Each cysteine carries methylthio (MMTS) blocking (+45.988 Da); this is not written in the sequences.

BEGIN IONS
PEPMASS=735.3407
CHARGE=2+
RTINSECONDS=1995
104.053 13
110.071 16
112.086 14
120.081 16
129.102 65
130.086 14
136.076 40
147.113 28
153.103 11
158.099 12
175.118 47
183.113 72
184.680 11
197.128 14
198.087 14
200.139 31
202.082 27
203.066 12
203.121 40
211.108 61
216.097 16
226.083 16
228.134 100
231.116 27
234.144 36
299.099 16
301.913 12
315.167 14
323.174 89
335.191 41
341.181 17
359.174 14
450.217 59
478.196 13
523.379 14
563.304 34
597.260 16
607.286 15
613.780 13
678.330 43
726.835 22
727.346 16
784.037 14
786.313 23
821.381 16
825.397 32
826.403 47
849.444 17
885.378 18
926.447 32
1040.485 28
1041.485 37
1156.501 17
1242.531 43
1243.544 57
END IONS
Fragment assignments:
147.11,y1+ +K
234.14,y2+ +S
335.19,y3+ +T
450.22,y4+ +D
563.30,y5+ +I
678.33,y6+ +D
825.40,y7+ +F
926.45,y8+ +T
1040.49,y9+ +N
1242.53,y11+ +SD
228.13,b2+ +LN
315.17,b3+ +S
129.10,y1-H2O+
130.09,y1-NH3+
211.11,b2-NH3+
200.14,a2+
726.84,precursor-NH3++
198.09,int NT-H2O
202.08,int NS
203.07,int SD
216.10,int NT
478.20,int DNTF
120.08,immonium F
1041.49,y9+ isotope
1243.54,y11+ isotope
Assignment: LNSDNTFDIDTSK
Posterior probability: 99%
Modifications: none; Formula: C61H96N16O26; Theoretical neutral mass: 1468.6682 Da; Share of listed intensity explained: 55%; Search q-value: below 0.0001; Neutral mass: 1468.667 Da; Residues whose order the peaks leave open: L1-N2

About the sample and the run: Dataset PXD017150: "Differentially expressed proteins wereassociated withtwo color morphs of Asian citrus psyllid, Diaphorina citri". Biological source: Diaphorina citri. Peptides were produced with trypsin as the protease. Note that the instrument was Q Exactive.